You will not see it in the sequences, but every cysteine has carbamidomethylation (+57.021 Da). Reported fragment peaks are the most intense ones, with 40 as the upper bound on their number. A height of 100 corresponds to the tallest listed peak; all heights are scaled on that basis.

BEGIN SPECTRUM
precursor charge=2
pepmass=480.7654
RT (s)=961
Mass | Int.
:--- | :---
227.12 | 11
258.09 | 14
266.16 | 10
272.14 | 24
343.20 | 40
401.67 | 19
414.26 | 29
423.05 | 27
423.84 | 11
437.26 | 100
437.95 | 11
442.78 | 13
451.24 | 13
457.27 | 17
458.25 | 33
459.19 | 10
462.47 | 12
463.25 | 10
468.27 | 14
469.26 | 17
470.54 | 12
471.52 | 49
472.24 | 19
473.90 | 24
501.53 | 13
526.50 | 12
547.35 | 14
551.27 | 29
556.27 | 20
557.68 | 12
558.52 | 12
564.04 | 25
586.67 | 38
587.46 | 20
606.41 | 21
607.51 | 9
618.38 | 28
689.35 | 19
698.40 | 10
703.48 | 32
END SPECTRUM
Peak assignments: 272.14 y2 | 343.20 y3 | 414.26 y4 | 556.27 y6 | 703.48 y7 | 437.26 y9++ | 258.09 b3 | 547.35 b6 | 618.38 b7 | 689.35 b8 | 468.27 y5-NH3 | 458.25 b5-H2O | 471.52 precursor-H2O++ | 459.19 b5-H2O isotope
Suggested sequence: SAVFAAAAPR
Confidence in the match: 99%
Other contenders: none close
Modified residues: none
Chemical formula: C43H69N13O12
Calculated monoisotopic mass: 959.5189 Da
Precursor mass error: -2.7 ppm
Share of listed intensity explained: 50%
Bond coverage: 6 of 9
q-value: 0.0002
From protein: RNA editing complex protein MP46 (Tb11.02.0490, Q386L2)
Protein positions: 399-408

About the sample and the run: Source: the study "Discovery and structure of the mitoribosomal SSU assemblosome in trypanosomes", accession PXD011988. The material is from Trypanosoma brucei brucei TREU927. Recorded for this sample: strain: TREU927; material: affinity-purified mitoribosomal small subunit assembly intermediate. Enzyme used for proteolysis: trypsin. The instrument in this experiment was LTQ Orbitrap Elite. Fragment m/z values are accurate only to about 0.5.